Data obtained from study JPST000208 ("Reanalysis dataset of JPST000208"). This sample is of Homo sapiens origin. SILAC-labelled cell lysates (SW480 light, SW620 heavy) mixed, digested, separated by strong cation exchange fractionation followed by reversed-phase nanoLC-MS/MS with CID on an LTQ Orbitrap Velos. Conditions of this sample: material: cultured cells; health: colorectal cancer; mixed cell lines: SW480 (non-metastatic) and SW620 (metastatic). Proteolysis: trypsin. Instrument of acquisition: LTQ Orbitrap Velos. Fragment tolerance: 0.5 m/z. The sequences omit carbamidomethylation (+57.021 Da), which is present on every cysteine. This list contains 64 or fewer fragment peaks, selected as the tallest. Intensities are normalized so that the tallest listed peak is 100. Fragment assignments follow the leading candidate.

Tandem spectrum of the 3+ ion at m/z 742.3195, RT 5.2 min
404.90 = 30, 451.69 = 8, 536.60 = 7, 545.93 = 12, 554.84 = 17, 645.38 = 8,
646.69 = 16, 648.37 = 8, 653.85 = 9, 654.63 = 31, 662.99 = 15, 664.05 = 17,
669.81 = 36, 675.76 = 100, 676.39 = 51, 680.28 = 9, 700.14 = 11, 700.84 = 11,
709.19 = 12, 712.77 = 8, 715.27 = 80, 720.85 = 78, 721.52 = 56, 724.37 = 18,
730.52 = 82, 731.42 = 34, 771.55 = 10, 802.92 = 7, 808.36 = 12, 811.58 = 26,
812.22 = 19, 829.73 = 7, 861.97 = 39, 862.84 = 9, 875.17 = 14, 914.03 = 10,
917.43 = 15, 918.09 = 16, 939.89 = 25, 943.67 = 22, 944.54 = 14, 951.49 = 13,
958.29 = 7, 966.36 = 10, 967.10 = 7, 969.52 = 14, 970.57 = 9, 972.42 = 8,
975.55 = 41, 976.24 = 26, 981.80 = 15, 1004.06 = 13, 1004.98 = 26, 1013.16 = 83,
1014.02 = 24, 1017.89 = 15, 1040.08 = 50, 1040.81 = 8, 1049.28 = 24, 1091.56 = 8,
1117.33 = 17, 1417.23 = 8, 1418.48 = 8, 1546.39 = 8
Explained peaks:
680.28	y5
808.36	y6
554.84	y9++
662.99	y11++
811.58	y13++
861.97	y14++
969.52	y16++
646.69	y16+++
1013.16	y17++
675.76	y17+++
1117.33	b10
709.19	b13++
975.55	b17++
1040.08	b18++
1091.56	y9-NH3
545.93	y9-H2O++
653.85	y11-H2O++
1004.06	y17-H2O++
966.36	b17-H2O++
404.90	y6++ or y3
Assignment: AESSQTCHSEQGDKKM[Oxidation]EEK
Posterior probability: 90%
PTMs: oxidation on M16; Elemental formula: C86H141N27O38S2; Precursor mass error: -0.2 ppm; Cleavages seen: 10 of 18; Source protein: ATP-dependent DNA helicase Q1 (RECQL, P46063); Residues: 600-618; Neutral mass: 2223.937 Da; Stretches of unproven order: A1-E2, S4-Q5, C7-H8, S9-E10, Q11-D13, K15-E17